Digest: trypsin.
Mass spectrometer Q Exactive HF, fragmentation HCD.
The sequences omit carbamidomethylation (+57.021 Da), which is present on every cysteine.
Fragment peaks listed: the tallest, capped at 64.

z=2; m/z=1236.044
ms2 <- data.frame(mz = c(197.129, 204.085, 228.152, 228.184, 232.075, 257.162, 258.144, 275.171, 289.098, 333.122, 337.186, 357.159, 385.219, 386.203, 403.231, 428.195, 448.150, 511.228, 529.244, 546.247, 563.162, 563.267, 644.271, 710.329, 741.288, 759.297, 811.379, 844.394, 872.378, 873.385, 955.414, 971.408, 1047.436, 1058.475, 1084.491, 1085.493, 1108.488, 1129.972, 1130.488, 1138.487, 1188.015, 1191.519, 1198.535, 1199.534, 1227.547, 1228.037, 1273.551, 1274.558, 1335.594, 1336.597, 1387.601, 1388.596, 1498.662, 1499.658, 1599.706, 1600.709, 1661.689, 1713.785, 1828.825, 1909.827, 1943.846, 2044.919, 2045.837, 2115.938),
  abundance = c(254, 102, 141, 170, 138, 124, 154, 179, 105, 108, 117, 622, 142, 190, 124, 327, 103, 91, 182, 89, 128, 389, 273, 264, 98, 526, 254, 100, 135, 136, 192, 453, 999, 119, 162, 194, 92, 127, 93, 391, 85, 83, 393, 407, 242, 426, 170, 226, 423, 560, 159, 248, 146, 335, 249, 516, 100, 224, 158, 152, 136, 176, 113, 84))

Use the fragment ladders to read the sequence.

The precursor has m/z 1236.044 and charge 2+, which gives a neutral mass of 2470.073 Da.

The y-ion series, read from the C-terminus, with a start of 19.018 (water plus a proton):
y2 275.171: +256.153 = a gap (could be K + Q, in either order)
y3 403.231: +128.060 = Q
y4 563.267: +160.036 = C(+57.02)
y5 710.329: +147.062 = F
y6 811.379: +101.050 = T
y7 971.408: +160.029 = C(+57.02)
y8 1084.491: +113.083 = L/I
y9 1198.535: +114.044 = N
y10 1335.594: +137.059 = H
y11 1498.662: +163.068 = Y
y12 1599.706: +101.044 = T
Between the last y ion and the whole peptide (MH+): 871.37 = a gap that this step does not resolve

b series, reading in from the N-terminus, initial value a proton (1.007):
b2 197.129: +196.122 = a gap (could be P + V, in either order)
b3 357.159: +160.030 = C(+57.02)
b4 428.195: +71.036 = A
b5 529.244: +101.049 = T
b6 644.271: +115.027 = D
b7 759.297: +115.026 = D
b8 872.378: +113.081 = L/I
b? 1273.551: +401.173 = a gap that this step does not resolve
b? 1387.601: +114.050 = N

What the steps support is (196.122 Da)CATDDLTYHNLCTFCQ(256.153 Da); they leave the rest open. L stands for leucine or isoleucine, which have the same mass.

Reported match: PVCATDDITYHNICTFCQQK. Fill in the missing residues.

PV weighs 196.121, for the gap of 196.122.
QK weighs 256.154, for the gap of 256.153.
Calculated mass 2470.072 Da; observed 2470.073 Da.

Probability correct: 0.99
Ion assignments:
m/z 197.129: b2
m/z 232.075: internal-CA
m/z 257.162: y2-18
m/z 258.144: y2-17
m/z 275.171: y2
m/z 289.098: internal-CQ
m/z 333.122: internal-CAT
m/z 357.159: b3
m/z 385.219: y3-18
m/z 386.203: y3-17
m/z 403.231: y3
m/z 428.195: b4
m/z 448.150: internal-CATD
m/z 511.228: b5-18
m/z 529.244: b5
m/z 563.267: y4
m/z 644.271: b6
m/z 710.329: y5
m/z 741.288: b7-18
m/z 759.297: b7
m/z 811.379: y6
m/z 872.378: b8
m/z 873.385: b8 13C
m/z 955.414: b9-18
m/z 971.408: y7
m/z 1084.491: y8
m/z 1085.493: y8 13C
m/z 1198.535: y9
m/z 1199.534: y9 13C
m/z 1273.551: b11
m/z 1274.558: b11 13C
m/z 1335.594: y10
m/z 1336.597: y10 13C
m/z 1387.601: b12
m/z 1388.596: b12 13C
m/z 1498.662: y11
m/z 1599.706: y12